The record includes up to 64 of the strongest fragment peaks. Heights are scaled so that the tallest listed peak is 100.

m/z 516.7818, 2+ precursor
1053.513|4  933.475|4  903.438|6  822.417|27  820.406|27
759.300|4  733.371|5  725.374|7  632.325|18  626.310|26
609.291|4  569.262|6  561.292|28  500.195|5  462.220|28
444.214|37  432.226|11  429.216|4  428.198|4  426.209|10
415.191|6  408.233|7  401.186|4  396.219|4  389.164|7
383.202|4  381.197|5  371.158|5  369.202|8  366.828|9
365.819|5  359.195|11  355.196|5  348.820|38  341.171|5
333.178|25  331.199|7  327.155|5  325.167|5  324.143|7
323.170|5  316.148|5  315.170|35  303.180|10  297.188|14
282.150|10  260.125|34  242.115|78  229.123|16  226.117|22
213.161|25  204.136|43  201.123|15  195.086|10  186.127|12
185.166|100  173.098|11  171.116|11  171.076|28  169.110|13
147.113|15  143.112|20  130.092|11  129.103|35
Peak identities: 147.113 (y1), 204.136 (y2), 333.178 (y3), 462.220 (y4), 561.292 (y5), 632.325 (y6), 733.371 (y7), 820.406 (y8), 933.475 (y9), 213.161 (b2), 129.103 (y1-H2O), 315.170 (y3-H2O), 316.148 (y3-NH3), 444.214 (y4-H2O), 185.166 (a2), 242.115 (internal STA-H2O), 260.125 (internal STA), 359.195 (internal STAV)
Putative peptide: VISTAVEEGK
Assignment confidence: 0.99
Next best: none in contention
Formula: C44H77N11O17
Error: -0.8 ppm
Bonds covered: 9 of 9
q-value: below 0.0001

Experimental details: The analysed material came from Corynebacterium glutamicum ATCC 13032. Conditions of this sample: strain: ATCC 13032; genotype: wild type; material: cells; medium: glucose minimal medium; time: late exponential phase; treatment: regular iron; dose: 36 µM iron. Proteins were subjected to digestion with trypsin. Spectra from TripleTOF 6600.